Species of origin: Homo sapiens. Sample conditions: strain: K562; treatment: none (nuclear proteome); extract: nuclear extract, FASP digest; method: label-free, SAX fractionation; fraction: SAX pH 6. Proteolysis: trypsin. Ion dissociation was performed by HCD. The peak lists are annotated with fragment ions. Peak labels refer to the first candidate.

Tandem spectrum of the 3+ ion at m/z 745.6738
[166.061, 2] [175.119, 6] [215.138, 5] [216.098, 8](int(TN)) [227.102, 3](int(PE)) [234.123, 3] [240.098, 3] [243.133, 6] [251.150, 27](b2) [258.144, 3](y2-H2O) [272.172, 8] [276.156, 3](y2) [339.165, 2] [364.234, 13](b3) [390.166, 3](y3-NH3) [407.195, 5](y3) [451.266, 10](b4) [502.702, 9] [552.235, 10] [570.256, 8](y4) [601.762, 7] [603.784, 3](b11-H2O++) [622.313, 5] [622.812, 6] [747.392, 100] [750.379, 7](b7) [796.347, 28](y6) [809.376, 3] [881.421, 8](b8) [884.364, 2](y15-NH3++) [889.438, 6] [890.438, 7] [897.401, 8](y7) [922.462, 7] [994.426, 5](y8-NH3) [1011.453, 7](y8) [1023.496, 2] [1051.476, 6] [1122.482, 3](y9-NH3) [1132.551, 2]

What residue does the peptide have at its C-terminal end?
Lysine, i.e. K.

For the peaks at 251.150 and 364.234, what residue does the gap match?
The gap equals 113.084 and corresponds to leucine or isoleucine (L/I), which has a residue mass of 113.084.

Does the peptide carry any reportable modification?
Yes, deamidation on N7.

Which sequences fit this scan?
LHISPSN[Deamidated]MTNQNTPEYMEK (0.99)

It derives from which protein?
Histone deacetylase 2 (HDAC2, Q92769), residues 344 to 362.

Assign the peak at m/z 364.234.
The signal at m/z 364.234 corresponds to b3, namely the first 3 residues (LHI), charge 1+.

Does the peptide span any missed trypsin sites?
No, none.